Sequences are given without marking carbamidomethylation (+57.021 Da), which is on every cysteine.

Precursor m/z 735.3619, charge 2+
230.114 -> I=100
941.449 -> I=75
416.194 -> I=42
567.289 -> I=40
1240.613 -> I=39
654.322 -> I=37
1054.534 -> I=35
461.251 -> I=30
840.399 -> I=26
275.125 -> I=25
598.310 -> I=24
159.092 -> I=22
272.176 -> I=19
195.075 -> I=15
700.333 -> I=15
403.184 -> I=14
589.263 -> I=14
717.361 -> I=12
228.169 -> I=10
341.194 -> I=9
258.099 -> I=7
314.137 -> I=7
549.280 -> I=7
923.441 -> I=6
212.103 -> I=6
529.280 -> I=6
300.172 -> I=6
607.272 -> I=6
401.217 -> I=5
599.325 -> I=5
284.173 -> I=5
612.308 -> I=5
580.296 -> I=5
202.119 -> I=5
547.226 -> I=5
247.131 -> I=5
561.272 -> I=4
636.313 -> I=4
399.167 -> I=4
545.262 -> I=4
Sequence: TQWITWSPEGHK [almost certain, 99%]
Error: -0.5 ppm
Backbone bonds with an ion: 8 of 11
Protein: Dipeptidyl peptidase 4 (DPP4, A0A3Q2I3I7)
Position in protein: 168-179
Neutral mass: 1468.709 Da
What each peak is:
230.114 -> I=100 [b2]
941.449 -> I=75 [y8]
416.194 -> I=42 [b3]
567.289 -> I=40 [y5]
1240.613 -> I=39 [y10]
654.322 -> I=37 [y6]
1054.534 -> I=35 [y9]
461.251 -> I=30 [?]
840.399 -> I=26 [y7]
275.125 -> I=25 [?]
598.310 -> I=24 [?]
159.092 -> I=22 [immonium W]
272.176 -> I=19 [WI-CO internal]
195.075 -> I=15 [?]
700.333 -> I=15 [?]
403.184 -> I=14 [?]
589.263 -> I=14 [?]
717.361 -> I=12 [?]
228.169 -> I=10 [?]
341.194 -> I=9 [y3]
258.099 -> I=7 [?]
314.137 -> I=7 [SPE internal]
549.280 -> I=7 [y5-H2O]
923.441 -> I=6 [y8-H2O]
212.103 -> I=6 [b2-H2O]
529.280 -> I=6 [b4]
300.172 -> I=6 [WI internal]
607.272 -> I=6 [?]
401.217 -> I=5 [WIT internal]
599.325 -> I=5 [?]
284.173 -> I=5 [y2]
612.308 -> I=5 [?]
580.296 -> I=5 [?]
202.119 -> I=5 [a2]
547.226 -> I=5 [?]
247.131 -> I=5 [?]
561.272 -> I=4 [?]
636.313 -> I=4 [y6-H2O]
399.167 -> I=4 [b3-NH3]
545.262 -> I=4 [?]

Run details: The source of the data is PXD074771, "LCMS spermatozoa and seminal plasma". Sample source (organism): Equus caballus. The sample: material: seminal plasma. Protease used: trypsin. Spectra were recorded on Q Exactive HF using HCD fragmentation.